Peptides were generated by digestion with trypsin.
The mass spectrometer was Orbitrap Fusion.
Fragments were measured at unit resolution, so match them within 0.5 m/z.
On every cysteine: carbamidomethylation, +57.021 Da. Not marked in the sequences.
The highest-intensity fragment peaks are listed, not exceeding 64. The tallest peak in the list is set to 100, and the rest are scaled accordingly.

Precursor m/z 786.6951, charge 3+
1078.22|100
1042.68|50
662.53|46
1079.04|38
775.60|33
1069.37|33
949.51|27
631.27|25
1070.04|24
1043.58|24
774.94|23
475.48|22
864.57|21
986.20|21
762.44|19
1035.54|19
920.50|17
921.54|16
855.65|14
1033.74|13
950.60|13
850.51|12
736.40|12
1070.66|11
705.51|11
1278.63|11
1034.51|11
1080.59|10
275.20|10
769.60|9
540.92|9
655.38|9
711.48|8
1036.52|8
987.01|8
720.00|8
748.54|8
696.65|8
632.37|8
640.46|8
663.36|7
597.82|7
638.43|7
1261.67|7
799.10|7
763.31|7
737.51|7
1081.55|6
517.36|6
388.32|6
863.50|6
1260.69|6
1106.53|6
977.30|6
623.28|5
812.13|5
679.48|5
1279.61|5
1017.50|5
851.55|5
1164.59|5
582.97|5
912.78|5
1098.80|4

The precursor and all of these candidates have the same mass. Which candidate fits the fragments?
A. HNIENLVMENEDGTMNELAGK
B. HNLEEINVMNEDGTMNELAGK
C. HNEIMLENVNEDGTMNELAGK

Candidate B: HNLEEINVMNEDGTMNELAGK. How many b and y ions match? 25 for A, 31 for B and 24 for C.

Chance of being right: 99%
Labelled peaks: 275.20 = y3+ | 388.32 = y4+ | 475.48 = b8++ | 517.36 = y5+ | 540.92 = b9++ | 582.97 = y11++ | 597.82 = b10++ | 623.28 = b5+ | 662.53 = b11++ | 705.51 = y13++ | 720.00 = b12++ | 736.40 = b6+ | 737.51 = b6+ isotope | 748.54 = b13++ | 762.44 = y7+ | 763.31 = y7+ isotope | 799.10 = b14++ | 812.13 = y15++ | 850.51 = b7+ | 851.55 = b7+ isotope | 855.65 = b15-H2O++ | 863.50 = y8+ | 864.57 = b15++ | 920.50 = y9+ | 949.51 = b8+ | 950.60 = b8+ isotope | 986.20 = b17++ | 1017.50 = y10-H2O+ | 1033.74 = b18-H2O++ | 1035.54 = y10+ | 1036.52 = y10+ isotope | 1042.68 = b18++ | 1069.37 = b19-H2O++ or b19-NH3++ | 1078.22 = b19++ | 1080.59 = b9+ | 1081.55 = b9+ isotope | 1106.53 = b20++ | 1164.59 = y11+ | 1260.69 = y12-H2O+ | 1278.63 = y12+ | 1279.61 = y12+ isotope